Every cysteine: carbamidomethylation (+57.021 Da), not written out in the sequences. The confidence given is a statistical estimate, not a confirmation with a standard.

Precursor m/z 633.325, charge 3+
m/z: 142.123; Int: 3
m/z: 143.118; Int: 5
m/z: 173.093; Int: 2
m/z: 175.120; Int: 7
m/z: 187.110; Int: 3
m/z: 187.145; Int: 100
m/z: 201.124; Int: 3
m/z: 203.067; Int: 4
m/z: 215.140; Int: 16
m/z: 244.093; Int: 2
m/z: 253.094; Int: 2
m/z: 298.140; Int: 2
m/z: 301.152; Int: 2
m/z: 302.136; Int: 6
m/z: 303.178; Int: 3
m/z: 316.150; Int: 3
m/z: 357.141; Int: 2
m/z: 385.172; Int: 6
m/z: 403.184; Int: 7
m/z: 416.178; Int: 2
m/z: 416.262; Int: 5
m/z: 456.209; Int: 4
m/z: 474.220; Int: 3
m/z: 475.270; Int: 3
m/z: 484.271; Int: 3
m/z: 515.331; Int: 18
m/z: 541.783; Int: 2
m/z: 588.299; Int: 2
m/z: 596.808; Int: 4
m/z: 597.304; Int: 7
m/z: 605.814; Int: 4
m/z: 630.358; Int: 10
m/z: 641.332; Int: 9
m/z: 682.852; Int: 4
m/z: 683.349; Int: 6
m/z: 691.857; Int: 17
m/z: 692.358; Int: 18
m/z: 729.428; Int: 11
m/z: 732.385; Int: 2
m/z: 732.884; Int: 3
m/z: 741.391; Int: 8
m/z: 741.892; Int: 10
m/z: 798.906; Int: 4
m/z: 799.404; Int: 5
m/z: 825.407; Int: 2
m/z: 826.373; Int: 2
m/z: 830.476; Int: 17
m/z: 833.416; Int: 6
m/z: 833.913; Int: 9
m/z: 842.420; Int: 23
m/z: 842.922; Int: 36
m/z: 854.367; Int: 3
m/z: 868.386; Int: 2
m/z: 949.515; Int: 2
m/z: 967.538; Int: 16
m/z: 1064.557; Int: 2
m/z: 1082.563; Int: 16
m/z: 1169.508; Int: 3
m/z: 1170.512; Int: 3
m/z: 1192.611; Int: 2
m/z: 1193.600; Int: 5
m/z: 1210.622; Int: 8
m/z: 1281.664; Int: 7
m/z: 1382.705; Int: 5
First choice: TLSDVTAQDHTVDVLQR, 99%
Mods: none; Theoretical neutral mass: 1896.9541 Da; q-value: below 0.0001; Protein: Replication factor C subunit 2 (FUG_LOCUS257669, A0A2H3G6U9); Protein positions: 43-59; Observed mass: 1896.953 Da
Matched peaks: 173.093 [internal-TA], 175.120 [y1], 187.145 [a2], 201.124 [internal-LS], 203.067 [internal-SD], 215.140 [b2], 244.093 [internal-QD], 253.094 [internal-DH], 298.140 [internal-LSD-H2O], 301.152 [internal-TAQ], 302.136 [internal-SDV], 303.178 [y2], 316.150 [internal-LSD], 403.184 [internal-SDVT], 416.178 [internal-TAQD], 416.262 [y3], 475.270 [y8-H2O++], 484.271 [y8++], 515.331 [y4], 541.783 [y9++], 596.808 [y10-H2O++], 597.304 [y10-NH3++], 605.814 [y10++], 630.358 [y5], 641.332 [y11++], 682.852 [y12-H2O++], 683.349 [y12-NH3++], 691.857 [y12++], 692.358 [y12++ M+1], 729.428 [y6], 732.385 [y13-H2O++], 732.884 [y13-NH3++], 741.391 [y13++], 741.892 [y13++ M+1], 798.906 [y14++], 799.404 [y14++ M+1], 830.476 [y7], 833.416 [y15-H2O++], 833.913 [y15-NH3++], 842.420 [y15++], 842.922 [y15++ M+1], 949.515 [y8-H2O], 967.538 [y8], 1064.557 [y9-H2O], 1082.563 [y9], 1192.611 [y10-H2O], 1193.600 [y10-NH3], 1210.622 [y10], 1281.664 [y11], 1382.705 [y12]

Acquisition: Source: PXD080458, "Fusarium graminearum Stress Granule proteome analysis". The sample is from Fusarium graminearum. Enzyme used for proteolysis: trypsin. MS/MS acquired on Q Exactive.